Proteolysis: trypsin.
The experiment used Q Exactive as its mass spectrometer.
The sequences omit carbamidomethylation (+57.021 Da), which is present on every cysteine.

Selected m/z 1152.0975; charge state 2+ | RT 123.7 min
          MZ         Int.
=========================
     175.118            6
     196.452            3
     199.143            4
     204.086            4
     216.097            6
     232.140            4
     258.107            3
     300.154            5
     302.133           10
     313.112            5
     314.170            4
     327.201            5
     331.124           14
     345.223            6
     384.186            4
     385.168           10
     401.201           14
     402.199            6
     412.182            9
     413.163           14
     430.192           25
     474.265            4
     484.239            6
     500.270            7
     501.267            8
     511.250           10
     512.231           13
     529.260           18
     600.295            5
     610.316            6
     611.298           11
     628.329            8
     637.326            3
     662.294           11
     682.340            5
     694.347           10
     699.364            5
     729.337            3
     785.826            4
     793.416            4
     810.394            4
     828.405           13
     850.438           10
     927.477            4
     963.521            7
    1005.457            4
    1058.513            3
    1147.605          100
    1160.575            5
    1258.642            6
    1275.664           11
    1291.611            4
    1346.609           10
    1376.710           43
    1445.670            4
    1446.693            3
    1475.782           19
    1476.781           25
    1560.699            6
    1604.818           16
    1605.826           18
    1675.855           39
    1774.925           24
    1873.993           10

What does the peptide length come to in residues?
Its length is 22 residues.

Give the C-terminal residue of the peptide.
R, arginine.

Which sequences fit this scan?
QSDVVVAEVTQPSLGVGYELGR (secure)

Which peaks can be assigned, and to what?
175.118 [y1], 199.143 [int VV], 216.097 [b2], 232.140 [y2], 300.154 [int VAE], 302.133 [int SDV], 313.112 [b3-H2O], 314.170 [int DVV], 327.201 [int LGVG], 331.124 [b3], 345.223 [y3], 401.201 [int SDVV], 402.199 [a4], 412.182 [b4-H2O], 413.163 [b4-NH3], 430.192 [b4], 474.265 [y4], 501.267 [a5], 511.250 [b5-H2O], 512.231 [b5-NH3], 529.260 [b5], 610.316 [b6-H2O], 611.298 [b6-NH3], 628.329 [b6], 637.326 [y5], 682.340 [b7-NH3], 694.347 [y6], 699.364 [b7], 793.416 [y7], 810.394 [b8-H2O], 828.405 [b8], 850.438 [y8], 927.477 [b9], 963.521 [y9], 1147.605 [y11], 1258.642 [y12-NH3], 1275.664 [y12], 1376.710 [y13], 1475.782 [y14], 1476.781 [y14 M+1], 1604.818 [y15], 1605.826 [y15 M+1], 1675.855 [y16], 1774.925 [y17], 1873.993 [y18]

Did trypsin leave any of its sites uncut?
None present.

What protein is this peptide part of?
2'-deoxynucleoside 5'-phosphate N-hydrolase 1 (DNPH1, A0A671Y4A6), residues 80 to 101.